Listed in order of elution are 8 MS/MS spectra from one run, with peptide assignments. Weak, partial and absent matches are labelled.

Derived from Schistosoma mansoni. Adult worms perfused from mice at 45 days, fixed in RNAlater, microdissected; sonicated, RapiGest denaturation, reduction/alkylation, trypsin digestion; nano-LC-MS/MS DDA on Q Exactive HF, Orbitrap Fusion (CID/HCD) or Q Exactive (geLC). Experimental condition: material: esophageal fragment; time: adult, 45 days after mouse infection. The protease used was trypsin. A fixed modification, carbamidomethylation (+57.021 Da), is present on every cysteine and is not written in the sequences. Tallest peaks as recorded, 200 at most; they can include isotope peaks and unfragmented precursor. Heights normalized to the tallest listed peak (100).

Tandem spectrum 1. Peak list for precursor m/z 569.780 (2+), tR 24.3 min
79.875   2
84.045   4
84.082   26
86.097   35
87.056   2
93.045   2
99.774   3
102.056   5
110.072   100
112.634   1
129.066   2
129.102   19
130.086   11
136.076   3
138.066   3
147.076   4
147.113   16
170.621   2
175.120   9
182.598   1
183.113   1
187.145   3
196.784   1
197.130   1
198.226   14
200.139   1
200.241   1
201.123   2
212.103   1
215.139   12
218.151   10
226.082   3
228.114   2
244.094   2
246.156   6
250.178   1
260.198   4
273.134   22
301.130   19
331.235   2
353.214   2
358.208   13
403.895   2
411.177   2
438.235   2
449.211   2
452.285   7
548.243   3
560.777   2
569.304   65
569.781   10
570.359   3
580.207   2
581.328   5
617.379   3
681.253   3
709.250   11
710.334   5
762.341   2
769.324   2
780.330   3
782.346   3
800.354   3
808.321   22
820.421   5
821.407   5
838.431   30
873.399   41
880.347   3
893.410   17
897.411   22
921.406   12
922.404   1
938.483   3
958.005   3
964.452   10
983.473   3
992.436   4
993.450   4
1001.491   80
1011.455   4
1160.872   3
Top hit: HYQEEVLAK with a sodium ion in place of a proton (+21.982 Da) (unlocalised) (prob. 0.90)
Protein: Crp-related (G4V7B6)
Residues: 62-70
Taxon: Schistosoma mansoni
Peak identities: Imm-H at 110.072 | y8+ at 1001.491 | Imm-L/I at 86.097 | y7+ at 838.431 | Imm-K-NH3 at 84.082 | a2+ at 273.134 | b6+ at 808.321 | y1-H2O+ at 129.102 | b2+ at 301.130 | a7+ at 893.410 | y1+ at 147.113 | b7+ at 921.406 | b5+ at 709.250 | y1-NH3+ at 130.086 | prec++ at 569.781 | a8+ at 964.452 | y2+ at 218.151 | y7-H2O+ at 820.421 | y7-NH3+ at 821.407 | Imm-E at 102.056 | b8+ at 992.436 | Imm-E-H2O at 84.045 | y8-H2O+ at 983.473 | a6+ at 780.330 | Imm-Y at 136.076 | b3-H2O+ at 411.177 | b4+ at 580.207 | prec-H2O++ at 560.777 | y2-NH3+ at 201.123 | y3+ at 331.235 | y2-H2O+ at 200.139 | b7+ iso1 at 922.404

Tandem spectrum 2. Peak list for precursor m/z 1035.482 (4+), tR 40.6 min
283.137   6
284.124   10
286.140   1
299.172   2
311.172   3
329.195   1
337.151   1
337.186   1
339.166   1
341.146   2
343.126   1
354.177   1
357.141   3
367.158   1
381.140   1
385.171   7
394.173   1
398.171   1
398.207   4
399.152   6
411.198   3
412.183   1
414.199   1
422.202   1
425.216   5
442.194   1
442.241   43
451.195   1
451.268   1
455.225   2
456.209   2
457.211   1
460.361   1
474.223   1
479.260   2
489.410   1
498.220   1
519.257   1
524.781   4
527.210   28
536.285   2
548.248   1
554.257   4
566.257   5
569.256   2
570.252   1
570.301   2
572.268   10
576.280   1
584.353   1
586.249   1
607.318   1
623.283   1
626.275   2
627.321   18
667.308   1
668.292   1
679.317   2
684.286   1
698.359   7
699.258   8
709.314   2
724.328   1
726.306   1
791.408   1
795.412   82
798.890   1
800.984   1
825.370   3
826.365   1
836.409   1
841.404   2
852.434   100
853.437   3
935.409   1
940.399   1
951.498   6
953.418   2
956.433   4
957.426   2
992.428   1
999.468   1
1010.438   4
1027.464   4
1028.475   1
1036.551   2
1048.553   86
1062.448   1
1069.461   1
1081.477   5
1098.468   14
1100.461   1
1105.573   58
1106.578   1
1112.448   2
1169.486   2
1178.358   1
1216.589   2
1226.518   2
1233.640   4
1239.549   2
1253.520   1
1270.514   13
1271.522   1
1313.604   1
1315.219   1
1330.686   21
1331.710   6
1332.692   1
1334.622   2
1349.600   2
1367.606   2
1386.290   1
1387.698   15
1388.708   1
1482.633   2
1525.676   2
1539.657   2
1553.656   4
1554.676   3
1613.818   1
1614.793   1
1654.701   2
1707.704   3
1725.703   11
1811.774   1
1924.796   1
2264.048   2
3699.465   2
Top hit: none found

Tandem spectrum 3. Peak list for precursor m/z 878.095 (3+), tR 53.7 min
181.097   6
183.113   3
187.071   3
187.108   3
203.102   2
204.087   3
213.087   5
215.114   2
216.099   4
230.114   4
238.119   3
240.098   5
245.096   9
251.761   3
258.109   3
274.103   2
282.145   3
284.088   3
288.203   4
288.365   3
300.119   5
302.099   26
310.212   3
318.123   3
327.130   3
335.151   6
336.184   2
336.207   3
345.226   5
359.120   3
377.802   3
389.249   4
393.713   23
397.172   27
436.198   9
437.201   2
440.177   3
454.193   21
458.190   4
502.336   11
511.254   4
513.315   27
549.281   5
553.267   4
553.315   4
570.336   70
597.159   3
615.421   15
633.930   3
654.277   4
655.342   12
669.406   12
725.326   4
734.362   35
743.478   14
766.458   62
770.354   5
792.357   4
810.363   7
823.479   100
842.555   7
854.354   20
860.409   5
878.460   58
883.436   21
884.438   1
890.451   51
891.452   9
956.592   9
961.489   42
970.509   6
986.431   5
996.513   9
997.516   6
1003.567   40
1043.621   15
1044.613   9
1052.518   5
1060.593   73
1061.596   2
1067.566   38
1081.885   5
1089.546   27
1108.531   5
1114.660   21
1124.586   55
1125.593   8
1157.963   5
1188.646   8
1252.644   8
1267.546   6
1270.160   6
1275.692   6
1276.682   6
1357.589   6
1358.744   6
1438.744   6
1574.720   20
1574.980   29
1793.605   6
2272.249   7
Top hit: DGEVGPP[Oxidation]GEP[Oxidation]GSVGLQGPM[Oxidation]GPVGPAGLR (prob. 0.65)
Peak identities: y9+ at 823.479 | y12-CH4SO+ at 1060.593 | y6+ at 570.336 | y8+ at 766.458 | y12+ at 1124.586 | y11-CH4SO+ at 1003.567 | y11+ at 1067.566 | internal-PP[Oxidation]GE at 397.172 | y5+ at 513.315 | b3+ at 302.099 | b9+ at 854.354 | y7+ at 669.406 | y13+ at 1252.644 | y13-CH4SO+ at 1188.646 | y12+ iso1 at 1125.593 | y10+ at 970.509 | b14+ at 1267.546 | internal-P[Oxidation]GE at 300.119 | internal-P[Oxidation]GS-H2O at 240.098 | y3+ at 345.226 | y2+ at 288.203 | y6-NH3+ at 553.315 | b5+ at 458.190 | b3-H2O+ at 284.088 | b5-H2O+ at 440.177 | internal-P[Oxidation]GS at 258.109 | a3+ at 274.103 | y12-CH4SO+ iso1 at 1061.596

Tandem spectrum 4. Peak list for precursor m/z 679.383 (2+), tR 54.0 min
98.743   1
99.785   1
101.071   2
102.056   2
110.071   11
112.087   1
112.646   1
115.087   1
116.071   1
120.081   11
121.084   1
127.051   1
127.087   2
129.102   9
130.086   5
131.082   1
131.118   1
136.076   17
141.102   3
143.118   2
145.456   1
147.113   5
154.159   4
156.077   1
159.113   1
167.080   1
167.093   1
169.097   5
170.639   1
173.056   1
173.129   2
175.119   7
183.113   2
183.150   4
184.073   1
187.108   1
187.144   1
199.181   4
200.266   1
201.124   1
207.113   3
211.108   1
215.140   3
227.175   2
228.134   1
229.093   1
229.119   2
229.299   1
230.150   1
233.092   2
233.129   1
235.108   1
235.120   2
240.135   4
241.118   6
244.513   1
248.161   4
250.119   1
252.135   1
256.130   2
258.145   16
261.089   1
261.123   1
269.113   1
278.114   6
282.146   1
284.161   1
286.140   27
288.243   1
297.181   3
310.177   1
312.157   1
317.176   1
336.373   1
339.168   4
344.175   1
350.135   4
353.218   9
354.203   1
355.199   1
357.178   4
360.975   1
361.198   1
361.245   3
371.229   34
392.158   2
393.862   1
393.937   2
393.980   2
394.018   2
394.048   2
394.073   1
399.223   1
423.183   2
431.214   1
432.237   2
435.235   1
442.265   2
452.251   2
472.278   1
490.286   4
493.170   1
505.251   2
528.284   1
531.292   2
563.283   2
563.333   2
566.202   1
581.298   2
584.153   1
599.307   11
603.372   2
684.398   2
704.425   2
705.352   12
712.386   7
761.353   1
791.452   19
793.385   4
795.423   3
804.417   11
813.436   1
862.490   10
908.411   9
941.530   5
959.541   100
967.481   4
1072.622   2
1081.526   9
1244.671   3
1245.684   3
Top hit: LN[Deamidated]GLPASTLELTK (prob. 0.99)
Formula: C60H104N14O21
Intensity explained: 54%
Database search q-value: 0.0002
Peak identities: y9+ at 959.541 | a4+ at 371.229 | b3+ at 286.140 | y7+ at 791.452 | a3+ at 258.145 | internal-PASTLE at 599.307 | y8+ at 862.490 | y1-H2O+ at 129.102 | internal-PA at 169.097 | y1-NH3+ at 130.086 | y9-H2O+ at 941.530 | y1+ at 147.113 | y4+ at 490.286 | y2+ at 248.161 | internal-PAST at 357.178 | y12+ iso1 at 1245.684 | internal-TL at 215.140 | internal-PA-CO at 141.102 | y3+ at 361.245 | y12+ at 1244.671 | y6+ at 704.425 | b2+ at 229.119 | internal-PAS at 256.130 | y10+ at 1072.622 | y5+ at 603.372 | Imm-E at 102.056 | b4+ at 399.223 | y4-H2O+ at 472.278 | internal-STLE at 431.214 | a2+ at 201.124 | internal-TL-CO at 187.144 | internal-N[Deamidated]G at 173.056 | b2-H2O+ at 211.108 | b3-NH3+ at 269.113 | y2-H2O+ at 230.150

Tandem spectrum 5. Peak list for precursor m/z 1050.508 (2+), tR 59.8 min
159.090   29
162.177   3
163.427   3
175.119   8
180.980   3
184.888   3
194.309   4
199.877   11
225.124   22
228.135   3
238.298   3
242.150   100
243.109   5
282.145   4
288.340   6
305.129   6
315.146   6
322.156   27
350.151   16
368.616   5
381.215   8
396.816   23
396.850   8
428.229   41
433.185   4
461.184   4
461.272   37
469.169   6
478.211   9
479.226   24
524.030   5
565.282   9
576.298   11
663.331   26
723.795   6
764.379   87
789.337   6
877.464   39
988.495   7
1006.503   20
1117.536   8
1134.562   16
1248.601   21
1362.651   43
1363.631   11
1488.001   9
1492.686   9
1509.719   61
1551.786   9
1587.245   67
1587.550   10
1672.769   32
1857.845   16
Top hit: IQWYFNNQEITSN[Deamidated]SNIK (prob. 0.98)
Formula: C94H138N24O31
Intensity explained: 70%
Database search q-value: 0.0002
Peak identities: b2+ at 242.150 | y7+ at 764.379 | y13+ at 1509.719 | y12+ at 1362.651 | b3+ at 428.229 | y8+ at 877.464 | y4+ at 461.272 | y14+ at 1672.769 | Imm-W at 159.090 | internal-WY-CO at 322.156 | y6+ at 663.331 | b2-NH3+ at 225.124 | y11+ at 1248.601 | y9+ at 1006.503 | internal-WY at 350.151 | y10+ at 1134.562 | y5+ at 576.298 | y13-NH3+ at 1492.686 | internal-QWY at 478.211 | y10-NH3+ at 1117.536 | y9-H2O+ at 988.495 | internal-QW at 315.146 | internal-NQ at 243.109 | internal-NI at 228.135

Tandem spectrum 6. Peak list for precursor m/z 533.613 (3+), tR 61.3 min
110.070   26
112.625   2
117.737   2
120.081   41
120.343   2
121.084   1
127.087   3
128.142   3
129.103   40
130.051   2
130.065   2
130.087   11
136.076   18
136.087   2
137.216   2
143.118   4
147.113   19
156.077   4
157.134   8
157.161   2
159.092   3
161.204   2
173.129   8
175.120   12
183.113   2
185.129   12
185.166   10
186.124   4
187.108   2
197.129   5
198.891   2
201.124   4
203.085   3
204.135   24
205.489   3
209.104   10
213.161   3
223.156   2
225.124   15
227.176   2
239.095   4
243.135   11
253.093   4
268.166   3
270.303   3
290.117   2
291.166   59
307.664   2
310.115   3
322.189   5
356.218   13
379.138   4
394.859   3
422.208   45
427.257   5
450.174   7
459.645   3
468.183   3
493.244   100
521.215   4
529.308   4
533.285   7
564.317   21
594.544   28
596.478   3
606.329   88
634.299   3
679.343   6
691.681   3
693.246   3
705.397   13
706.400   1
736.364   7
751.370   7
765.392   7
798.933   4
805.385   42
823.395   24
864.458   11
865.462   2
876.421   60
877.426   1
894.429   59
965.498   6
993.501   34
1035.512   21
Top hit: [Carbamyl]-SILAHNGSAVIAMSGK (prob. 0.45)
Peak identities: y5+ at 493.244 | y6+ at 606.329 | b9-H2O+ at 876.421 | b9+ at 894.429 | y3+ at 291.166 | y4+ at 422.208 | b8-H2O+ at 805.385 | y1-H2O+ at 129.103 | b10+ at 993.501 | Imm-H at 110.070 | b8+ at 823.395 | y2+ at 204.135 | y1+ at 147.113 | y7+ at 705.397 | internal-LA at 185.129 | y1-NH3+ at 130.087 | internal-VI-CO at 185.166 | internal-AH at 209.104 | internal-LA-CO at 157.134 | b7+ at 736.364 | b6+ at 679.343 | internal-LAH at 322.189 | y2-H2O+ at 186.124 | internal-VI at 213.161 | internal-AM at 203.085 | internal-AMS at 290.117 | internal-IL at 227.176 | y2-NH3+ at 187.108 | b9-H2O+ iso1 at 877.426 | y7+ iso1 at 706.400

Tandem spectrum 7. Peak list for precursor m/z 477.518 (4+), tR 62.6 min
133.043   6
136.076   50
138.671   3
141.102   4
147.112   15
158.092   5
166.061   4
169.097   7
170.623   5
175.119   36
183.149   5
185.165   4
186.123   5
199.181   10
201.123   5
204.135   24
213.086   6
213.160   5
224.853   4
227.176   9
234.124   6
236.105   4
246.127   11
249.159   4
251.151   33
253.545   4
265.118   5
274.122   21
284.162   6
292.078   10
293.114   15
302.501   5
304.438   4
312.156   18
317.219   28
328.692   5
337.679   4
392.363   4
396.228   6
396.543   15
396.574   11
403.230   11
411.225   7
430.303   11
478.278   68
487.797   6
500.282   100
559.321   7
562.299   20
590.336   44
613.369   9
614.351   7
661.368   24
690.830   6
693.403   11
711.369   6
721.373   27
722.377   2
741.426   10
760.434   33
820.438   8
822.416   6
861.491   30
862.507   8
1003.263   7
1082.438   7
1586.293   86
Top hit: LHPDVVVIYEQLPLDR isolated at M+1 (prob. 0.99)
Formula: C88H140N22O25
Intensity explained: 36%
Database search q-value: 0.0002
Protein: Sm 20.8 (Sm 20.8, P91804)
Residues: 84-99
Taxon: Schistosoma mansoni
Peak identities: y4+ at 500.282 | Imm-Y at 136.076 | y1+ at 175.119 | b2+ at 251.151 | b7+ at 760.434 | b6+ at 661.368 | b5+ at 562.299 | internal-PDV at 312.156 | y3+ at 403.230 | y6+ at 741.426 | y5+ at 613.369 | internal-PDVV at 411.225 | y1-NH3+ at 158.092

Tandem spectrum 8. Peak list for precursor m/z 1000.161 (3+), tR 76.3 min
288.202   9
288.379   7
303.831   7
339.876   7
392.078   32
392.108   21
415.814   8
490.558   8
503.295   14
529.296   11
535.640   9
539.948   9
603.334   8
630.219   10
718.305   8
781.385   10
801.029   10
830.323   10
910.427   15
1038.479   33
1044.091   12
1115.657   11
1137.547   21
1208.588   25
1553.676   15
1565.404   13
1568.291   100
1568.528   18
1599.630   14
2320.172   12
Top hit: KLSEALEQENVEAFTTAVQEYDNITR (prob. 0.90)
Formula: C129H204N34O48
Intensity explained: 26%
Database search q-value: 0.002
Protein: Putative soluble NSF attachment protein (SNAP) (A0A3Q0KGK8)
Residues: 245-270
Taxon: Schistosoma mansoni
Peak identities: y8+ at 1038.479 | y10+ at 1208.588 | y9+ at 1137.547 | y7+ at 910.427 | y4+ at 503.295 | b5+ at 529.296 | y6+ at 781.385